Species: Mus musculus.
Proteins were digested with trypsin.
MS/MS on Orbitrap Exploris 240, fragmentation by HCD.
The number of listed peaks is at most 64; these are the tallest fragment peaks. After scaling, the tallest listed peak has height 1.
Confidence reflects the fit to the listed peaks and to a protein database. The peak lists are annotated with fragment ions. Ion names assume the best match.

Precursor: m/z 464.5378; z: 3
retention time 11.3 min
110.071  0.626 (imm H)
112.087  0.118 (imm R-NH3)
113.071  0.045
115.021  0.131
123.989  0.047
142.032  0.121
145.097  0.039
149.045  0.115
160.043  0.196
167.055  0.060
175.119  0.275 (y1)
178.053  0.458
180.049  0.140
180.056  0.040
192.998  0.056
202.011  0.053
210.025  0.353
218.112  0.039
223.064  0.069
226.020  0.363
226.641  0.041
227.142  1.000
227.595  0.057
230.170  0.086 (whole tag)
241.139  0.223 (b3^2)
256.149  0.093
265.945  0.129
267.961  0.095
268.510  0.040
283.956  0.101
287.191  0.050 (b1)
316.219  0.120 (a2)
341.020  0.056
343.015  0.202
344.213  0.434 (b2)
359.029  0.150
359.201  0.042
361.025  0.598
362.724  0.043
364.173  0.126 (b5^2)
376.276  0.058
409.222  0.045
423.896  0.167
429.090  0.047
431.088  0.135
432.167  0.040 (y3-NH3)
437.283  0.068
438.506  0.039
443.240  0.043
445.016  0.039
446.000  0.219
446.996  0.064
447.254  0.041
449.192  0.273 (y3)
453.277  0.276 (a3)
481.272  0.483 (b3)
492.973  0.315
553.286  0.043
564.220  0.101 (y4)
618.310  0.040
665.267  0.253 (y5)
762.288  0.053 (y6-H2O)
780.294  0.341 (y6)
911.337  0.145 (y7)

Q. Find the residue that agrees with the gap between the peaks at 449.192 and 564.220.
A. The match is aspartate (D): gap 115.028, residue mass 115.027.

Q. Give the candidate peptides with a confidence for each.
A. [TMT6plex]-GGHMDTDNC[Carbamidomethyl]R (0.99)

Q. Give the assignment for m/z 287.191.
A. That's b1 at m/z 287.191, in other words the first residue (G), charge 1+.